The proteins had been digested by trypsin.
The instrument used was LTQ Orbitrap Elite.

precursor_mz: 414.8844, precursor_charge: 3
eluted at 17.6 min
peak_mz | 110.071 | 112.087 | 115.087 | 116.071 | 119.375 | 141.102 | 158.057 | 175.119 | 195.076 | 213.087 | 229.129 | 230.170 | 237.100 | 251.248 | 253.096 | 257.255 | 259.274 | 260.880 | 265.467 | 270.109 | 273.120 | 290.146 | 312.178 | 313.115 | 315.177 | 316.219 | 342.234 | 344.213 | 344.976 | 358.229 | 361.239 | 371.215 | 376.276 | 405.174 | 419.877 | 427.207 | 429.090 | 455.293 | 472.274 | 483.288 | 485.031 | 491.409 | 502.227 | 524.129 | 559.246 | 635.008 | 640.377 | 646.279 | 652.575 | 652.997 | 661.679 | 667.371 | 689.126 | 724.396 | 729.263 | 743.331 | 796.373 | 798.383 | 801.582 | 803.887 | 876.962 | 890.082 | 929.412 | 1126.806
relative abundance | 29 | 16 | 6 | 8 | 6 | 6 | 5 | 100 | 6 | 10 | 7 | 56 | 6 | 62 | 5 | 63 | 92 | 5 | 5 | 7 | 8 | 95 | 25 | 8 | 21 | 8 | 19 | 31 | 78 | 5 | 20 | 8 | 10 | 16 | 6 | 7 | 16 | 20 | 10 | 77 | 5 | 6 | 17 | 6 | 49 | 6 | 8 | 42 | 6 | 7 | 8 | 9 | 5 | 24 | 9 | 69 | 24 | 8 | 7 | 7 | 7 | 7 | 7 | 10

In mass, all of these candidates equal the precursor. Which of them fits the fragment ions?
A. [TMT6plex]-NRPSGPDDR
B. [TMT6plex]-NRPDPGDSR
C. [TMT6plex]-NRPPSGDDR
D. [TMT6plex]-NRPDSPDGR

A, peptide [TMT6plex]-NRPSGPDDR. b and y ions matched in the spectrum: 9 for A, 4 for B, 6 for C and 4 for D.

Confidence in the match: 99%
Fragment annotation: 112.087 = immonium R-NH3; 175.119 = y(1); 213.087 = internal PD; 230.170 = tag ion; 270.109 = internal GPD; 273.120 = y(2)-NH3; 290.146 = y(2); 316.219 = a(1); 344.213 = b(1); 371.215 = b(5)²⁺; 405.174 = y(3); 483.288 = b(2)-NH3; 502.227 = y(4); 559.246 = y(5); 646.279 = y(6); 667.371 = b(4)-NH3; 724.396 = b(5)-NH3; 743.331 = y(7)